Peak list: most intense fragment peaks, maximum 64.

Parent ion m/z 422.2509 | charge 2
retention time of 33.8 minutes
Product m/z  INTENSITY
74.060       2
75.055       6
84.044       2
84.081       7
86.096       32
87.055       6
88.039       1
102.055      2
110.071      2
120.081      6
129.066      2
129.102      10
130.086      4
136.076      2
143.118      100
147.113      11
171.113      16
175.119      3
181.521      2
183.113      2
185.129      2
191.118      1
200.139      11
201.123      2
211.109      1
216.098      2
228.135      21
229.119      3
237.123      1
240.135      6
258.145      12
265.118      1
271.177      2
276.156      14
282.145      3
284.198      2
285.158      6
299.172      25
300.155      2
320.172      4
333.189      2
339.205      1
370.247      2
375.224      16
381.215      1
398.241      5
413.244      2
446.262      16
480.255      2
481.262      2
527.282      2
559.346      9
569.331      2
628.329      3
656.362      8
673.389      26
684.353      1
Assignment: GINLAVEK (secure)
Intensity explained: 86%
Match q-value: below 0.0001
Species: Toxoplasma gondii
Precursor neutral mass: 842.487 Da
Order not shown by the fragments: G1-I2
Labelled peaks: [(147.113, "y1"), (276.156, "y2"), (375.224, "y3"), (446.262, "y4"), (559.346, "y5"), (673.389, "y6"), (171.113, "b2"), (285.158, "b3"), (398.241, "b4"), (129.102, "y1-H2O"), (130.086, "y1-NH3"), (258.145, "y2-H2O"), (656.362, "y6-NH3"), (381.215, "b4-NH3"), (143.118, "a2"), (370.247, "a4"), (413.244, "prec-H2O++"), (185.129, "int(LA)"), (200.139, "int(IN-CO)"), (201.123, "int(VE-CO)"), (211.109, "int(VE-H2O)"), (228.135, "int(IN)"), (229.119, "int(VE)"), (282.145, "int(AVE-H2O)"), (284.198, "int(LAV)"), (299.172, "int(NLA)"), (300.155, "int(AVE)"), (84.044, "imm E-H2O"), (84.081, "imm K-NH3"), (86.096, "imm L/I"), (87.055, "imm N"), (102.055, "imm E")]

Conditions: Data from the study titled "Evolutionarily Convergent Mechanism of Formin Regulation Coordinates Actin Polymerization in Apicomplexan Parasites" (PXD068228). The sample derives from Toxoplasma gondii ME49. Conditions of this sample: strain: ME49; extract: in-gel tryptic digest. Proteolysis was carried out with trypsin. Instrument of acquisition: Orbitrap Eclipse.